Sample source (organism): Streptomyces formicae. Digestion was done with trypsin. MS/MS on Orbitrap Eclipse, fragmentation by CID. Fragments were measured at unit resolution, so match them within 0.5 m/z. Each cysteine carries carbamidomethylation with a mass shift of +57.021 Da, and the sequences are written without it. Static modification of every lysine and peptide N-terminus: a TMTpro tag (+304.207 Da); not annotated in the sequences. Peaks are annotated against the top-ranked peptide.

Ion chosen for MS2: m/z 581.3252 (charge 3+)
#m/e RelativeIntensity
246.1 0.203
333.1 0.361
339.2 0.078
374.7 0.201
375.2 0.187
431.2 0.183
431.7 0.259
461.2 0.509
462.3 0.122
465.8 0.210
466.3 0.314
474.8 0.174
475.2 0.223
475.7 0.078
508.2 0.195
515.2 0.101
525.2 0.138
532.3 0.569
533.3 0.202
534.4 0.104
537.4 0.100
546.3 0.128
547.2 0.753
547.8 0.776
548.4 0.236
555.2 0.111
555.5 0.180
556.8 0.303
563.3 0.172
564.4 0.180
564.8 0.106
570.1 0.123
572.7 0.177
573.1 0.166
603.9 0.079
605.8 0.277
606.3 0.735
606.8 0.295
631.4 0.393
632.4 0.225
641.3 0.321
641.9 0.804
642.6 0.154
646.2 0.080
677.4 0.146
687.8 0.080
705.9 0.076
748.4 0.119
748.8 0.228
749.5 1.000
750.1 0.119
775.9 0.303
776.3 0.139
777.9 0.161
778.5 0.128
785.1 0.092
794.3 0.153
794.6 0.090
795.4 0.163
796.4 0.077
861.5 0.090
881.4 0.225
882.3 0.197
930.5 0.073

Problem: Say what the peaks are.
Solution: 246.1 is y2 +AR, 333.1 is y3 +S, 461.2 is y4 +Q, 532.3 is y5 +A, 631.4 is y6 +V, 881.4 is y8 +SY, 546.3 is b3 +AAV, 677.4 is b4 +M, 339.2 is b4 2+, 748.4 is b5 +A, 861.5 is b6 +L, 474.8 is b7 2+ +S, 606.3 is b9 2+ +YV, 641.3 is b10 2+ +A, 515.2 is y5-NH3, 930.5 is b7-H2O, 462.3 is y4 13C

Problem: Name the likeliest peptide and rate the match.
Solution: {"AAVMALSYVAQSAR": "confident"}